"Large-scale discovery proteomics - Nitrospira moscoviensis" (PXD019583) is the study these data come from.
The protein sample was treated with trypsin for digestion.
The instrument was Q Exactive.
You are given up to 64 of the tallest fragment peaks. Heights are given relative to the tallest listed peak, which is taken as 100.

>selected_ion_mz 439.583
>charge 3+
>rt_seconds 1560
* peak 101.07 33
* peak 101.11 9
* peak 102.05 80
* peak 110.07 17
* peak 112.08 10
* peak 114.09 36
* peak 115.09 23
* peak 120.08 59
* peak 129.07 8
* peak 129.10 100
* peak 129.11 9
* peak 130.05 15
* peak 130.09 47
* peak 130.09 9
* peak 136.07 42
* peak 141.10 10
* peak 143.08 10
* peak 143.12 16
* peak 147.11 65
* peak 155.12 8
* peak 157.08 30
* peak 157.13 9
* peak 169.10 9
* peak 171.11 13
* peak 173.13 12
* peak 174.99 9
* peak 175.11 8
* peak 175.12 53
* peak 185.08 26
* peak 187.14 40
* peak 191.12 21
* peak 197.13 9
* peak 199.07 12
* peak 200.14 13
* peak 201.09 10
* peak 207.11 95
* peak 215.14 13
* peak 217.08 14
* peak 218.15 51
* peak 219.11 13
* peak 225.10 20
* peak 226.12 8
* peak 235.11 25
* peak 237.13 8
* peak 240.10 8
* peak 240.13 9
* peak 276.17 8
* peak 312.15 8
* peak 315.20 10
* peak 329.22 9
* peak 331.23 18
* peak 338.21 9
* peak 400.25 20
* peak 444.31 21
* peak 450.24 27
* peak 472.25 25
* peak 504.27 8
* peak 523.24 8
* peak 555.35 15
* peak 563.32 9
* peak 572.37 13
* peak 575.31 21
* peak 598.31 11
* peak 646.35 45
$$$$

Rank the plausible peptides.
{"KTVAESEQLLAK": "confident, 99%"}

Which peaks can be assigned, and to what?
101.07 Imm-Q | 101.11 a1 | 102.05 Imm-E | 129.10 y1-H2O | 130.09 y1-NH3 | 147.11 y1 | 200.14 y2-H2O | 218.15 y2 | 329.22 b3 | 331.23 y3 | 400.25 b4 | 444.31 y4 | 450.24 y8-H2O^2 | 555.35 y5-NH3 | 572.37 y5 | 598.31 b6-H2O

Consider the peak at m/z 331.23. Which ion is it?
For m/z 331.23, the assignment is y3: the last 3 residues (LAK), charge 1+.